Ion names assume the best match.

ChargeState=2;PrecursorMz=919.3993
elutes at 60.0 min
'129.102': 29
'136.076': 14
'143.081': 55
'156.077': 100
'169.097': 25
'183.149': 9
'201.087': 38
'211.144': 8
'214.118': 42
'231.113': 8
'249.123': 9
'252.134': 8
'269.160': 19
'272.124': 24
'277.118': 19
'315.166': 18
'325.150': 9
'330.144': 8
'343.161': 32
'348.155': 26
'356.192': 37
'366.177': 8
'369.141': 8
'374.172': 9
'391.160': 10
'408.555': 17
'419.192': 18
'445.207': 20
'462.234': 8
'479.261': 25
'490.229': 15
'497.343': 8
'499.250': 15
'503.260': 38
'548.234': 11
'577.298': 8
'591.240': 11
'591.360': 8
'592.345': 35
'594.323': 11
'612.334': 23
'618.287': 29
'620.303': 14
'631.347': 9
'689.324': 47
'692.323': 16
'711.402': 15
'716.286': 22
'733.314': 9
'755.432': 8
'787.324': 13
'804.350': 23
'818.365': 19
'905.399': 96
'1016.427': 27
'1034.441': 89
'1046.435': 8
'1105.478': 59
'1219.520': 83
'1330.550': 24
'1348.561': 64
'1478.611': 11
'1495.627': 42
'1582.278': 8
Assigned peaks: [(156.077, "y1"), (269.160, "y2"), (356.192, "y3"), (503.260, "y4"), (618.287, "y5"), (689.324, "y6"), (818.365, "y7"), (905.399, "y8"), (1034.441, "y9"), (1105.478, "y10"), (1219.520, "y11"), (1348.561, "y12"), (1495.627, "y13"), (143.081, "b2"), (214.118, "b3"), (343.161, "b4"), (490.229, "b5"), (733.314, "b7"), (804.350, "b8"), (1016.427, "y9-H2O"), (1330.550, "y12-H2O"), (1478.611, "y13-NH3"), (325.150, "b4-H2O"), (716.286, "b7-NH3"), (787.324, "b8-NH3"), (315.166, "a4"), (462.234, "a5"), (201.087, "internal AE"), (249.123, "internal EF-CO"), (272.124, "internal AAE"), (277.118, "internal EF"), (330.144, "internal AEF-H2O"), (348.155, "internal AEF"), (391.160, "internal FEN"), (419.192, "internal AAEF")]
Top hit: AAAEFENAESEADFSIH
Posterior probability: 0.99
Competing matches: -
Calculated mass: 1836.7802 Da | Precursor mass error: +2.1 ppm | Explained intensity: 75% | Bond coverage: 15 of 16 | Precursor neutral mass: 1836.784 Da

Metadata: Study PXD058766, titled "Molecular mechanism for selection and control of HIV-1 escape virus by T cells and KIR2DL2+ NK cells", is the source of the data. The study's record names Homo sapiens and Human immunodeficiency virus 1. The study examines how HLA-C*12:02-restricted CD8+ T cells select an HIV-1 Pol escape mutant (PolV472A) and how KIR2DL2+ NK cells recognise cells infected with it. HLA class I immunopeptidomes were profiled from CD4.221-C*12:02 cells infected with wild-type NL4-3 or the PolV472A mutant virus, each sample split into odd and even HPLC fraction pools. Sample conditions: strain: CD4.221-C*12:02; material: B lymphoblastoid cells; treatment: HIV-1 NL4-3 PolV472A infection; genotype: virus Pol V472A mutant; time: 3 days post infection; extract: HLA class I peptides (W6/32 immunoprecipitation); fraction: odd fraction pool. Protease treatment was omitted before the peptides were measured. Source instrument: Q Exactive HF.